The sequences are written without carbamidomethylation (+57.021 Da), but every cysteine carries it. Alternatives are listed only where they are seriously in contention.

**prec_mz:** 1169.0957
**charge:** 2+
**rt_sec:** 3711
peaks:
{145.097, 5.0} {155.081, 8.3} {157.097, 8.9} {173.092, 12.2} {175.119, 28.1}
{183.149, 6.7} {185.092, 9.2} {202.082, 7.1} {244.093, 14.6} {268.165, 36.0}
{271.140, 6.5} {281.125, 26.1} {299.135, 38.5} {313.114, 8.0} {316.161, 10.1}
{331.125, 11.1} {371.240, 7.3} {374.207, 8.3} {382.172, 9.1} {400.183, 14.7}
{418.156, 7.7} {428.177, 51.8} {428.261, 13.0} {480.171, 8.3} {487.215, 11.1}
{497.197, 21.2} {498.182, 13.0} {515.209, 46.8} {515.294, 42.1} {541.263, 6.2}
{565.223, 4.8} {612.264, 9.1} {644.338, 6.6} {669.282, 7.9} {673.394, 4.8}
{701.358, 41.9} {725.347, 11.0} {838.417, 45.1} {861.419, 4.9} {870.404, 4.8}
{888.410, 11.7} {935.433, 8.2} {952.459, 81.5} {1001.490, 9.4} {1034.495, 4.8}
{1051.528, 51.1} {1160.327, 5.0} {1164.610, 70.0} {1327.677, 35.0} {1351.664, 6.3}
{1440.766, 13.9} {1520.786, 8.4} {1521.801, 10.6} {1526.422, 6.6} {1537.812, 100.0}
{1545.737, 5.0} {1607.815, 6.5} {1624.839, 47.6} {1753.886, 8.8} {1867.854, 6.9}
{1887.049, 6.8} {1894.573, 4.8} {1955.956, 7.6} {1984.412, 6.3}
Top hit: ATIPSNESPLYLVNHGESGPVR (confidence 99%)
PTMs: none; Formula: C102H161N29O34; Mass error: +0.3 ppm; Matched intensity: 81%; Bonds covered: 16 of 21; From protein: Protein transport protein Sec24D (SEC24D, O94855); Protein's organism: Homo sapiens; Observed mass: 2336.177 Da; Residues the ladder does not order: A1-T2, I3-N6, P20-V21
Assigned peaks: 145.10 -> a2; 155.08 -> b2-H2O; 157.10 -> int(PS-CO); 173.09 -> b2; 175.12 -> y1; 185.09 -> int(PS); 202.08 -> int(SN); 244.09 -> int(NE); 268.17 -> b3-H2O; 281.13 -> int(PSN-H2O); 299.14 -> int(PSN); 313.11 -> int(SNE-H2O); 331.13 -> int(SNE); 371.24 -> y3; 374.21 -> int(PLY); 418.16 -> int(SNES); 428.18 -> int(PSNE); 428.26 -> y4; 515.21 -> int(PSNES); 515.29 -> y5; 612.26 -> int(PSNESP); 644.34 -> y6; 701.36 -> y7; 838.42 -> y8; 935.43 -> y9-NH3; 952.46 -> y9; 1034.50 -> y10-NH3; 1051.53 -> y10; 1164.61 -> y11; 1327.68 -> y12; 1440.77 -> y13; 1520.79 -> y14-NH3; 1521.80 -> y14-NH3+i; 1537.81 -> y14; 1607.82 -> y15-NH3; 1624.84 -> y15; 1753.89 -> y16

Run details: Sample species: Homo sapiens. The sample: clinical group: histologically normal; time: adult; material: liver; extract: basic reversed-phase peptide fractionation; method: basic reversed-phase fractionation, LTQ Orbitrap Elite; fraction: 12. Note that fragmentation was by HCD.